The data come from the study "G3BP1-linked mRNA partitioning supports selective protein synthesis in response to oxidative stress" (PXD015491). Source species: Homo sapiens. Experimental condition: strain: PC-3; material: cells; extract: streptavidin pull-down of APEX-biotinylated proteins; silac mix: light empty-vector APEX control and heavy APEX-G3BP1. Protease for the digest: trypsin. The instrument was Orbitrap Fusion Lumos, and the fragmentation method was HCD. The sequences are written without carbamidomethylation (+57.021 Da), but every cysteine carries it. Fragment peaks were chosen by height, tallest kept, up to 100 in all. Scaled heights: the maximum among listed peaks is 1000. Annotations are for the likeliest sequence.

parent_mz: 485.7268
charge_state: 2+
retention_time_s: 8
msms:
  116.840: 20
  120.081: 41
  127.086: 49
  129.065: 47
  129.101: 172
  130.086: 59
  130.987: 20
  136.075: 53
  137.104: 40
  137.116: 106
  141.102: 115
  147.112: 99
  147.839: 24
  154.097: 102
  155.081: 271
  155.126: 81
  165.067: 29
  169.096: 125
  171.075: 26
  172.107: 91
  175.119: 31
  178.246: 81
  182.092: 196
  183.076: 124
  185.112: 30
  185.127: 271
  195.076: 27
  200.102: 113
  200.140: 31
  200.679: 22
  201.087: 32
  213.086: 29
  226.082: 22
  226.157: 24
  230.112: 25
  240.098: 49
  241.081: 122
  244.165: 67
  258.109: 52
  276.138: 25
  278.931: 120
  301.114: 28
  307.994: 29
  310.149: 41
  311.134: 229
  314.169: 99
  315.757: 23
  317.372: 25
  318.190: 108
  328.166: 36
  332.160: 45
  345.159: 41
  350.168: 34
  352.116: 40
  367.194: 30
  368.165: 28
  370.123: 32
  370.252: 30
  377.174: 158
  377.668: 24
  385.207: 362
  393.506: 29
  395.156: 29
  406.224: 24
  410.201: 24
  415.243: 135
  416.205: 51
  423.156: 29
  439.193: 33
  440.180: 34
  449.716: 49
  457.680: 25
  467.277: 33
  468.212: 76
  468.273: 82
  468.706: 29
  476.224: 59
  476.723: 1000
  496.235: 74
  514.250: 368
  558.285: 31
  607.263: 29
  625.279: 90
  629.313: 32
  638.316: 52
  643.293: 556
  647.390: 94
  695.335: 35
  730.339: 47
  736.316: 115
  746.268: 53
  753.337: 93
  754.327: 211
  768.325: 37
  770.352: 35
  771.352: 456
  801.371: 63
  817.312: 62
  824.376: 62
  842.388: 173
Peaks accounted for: 185.13 y1 | 314.17 y2 | 385.21 y3 | 514.25 y4 | 643.29 y5 | 771.35 y6 | 842.39 y7 | 200.10 b2 | 367.19 y3-H2O | 496.24 y4-H2O | 625.28 y5-H2O | 753.34 y6-H2O | 754.33 y6-NH3 | 377.17 y6-H2O++ | 377.67 y6-NH3++ | 824.38 y7-H2O | 182.09 b2-H2O | 183.08 b2-NH3 | 310.15 b3-H2O | 311.13 b3-NH3 | 439.19 b4-H2O | 440.18 b4-NH3 | 172.11 a2 | 476.72 p-H2O++ | 201.09 EA internal | 230.11 QE-CO internal | 240.10 QE-H2O internal | 258.11 QE internal
ID: QAQEEAER(+10)
Probability: 0.99
Lower-ranked matches: none
Mods: a heavy SILAC label on R8
Calculated monoisotopic mass: 969.4391 Da
Precursor mass error: -0.1 ppm
Matched intensity: 56%
Cleavages seen: 7 of 7
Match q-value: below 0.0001
From protein: Plectin (PLEC, Q15149)
Position in protein: 1628-1635
Residues the ladder does not order: none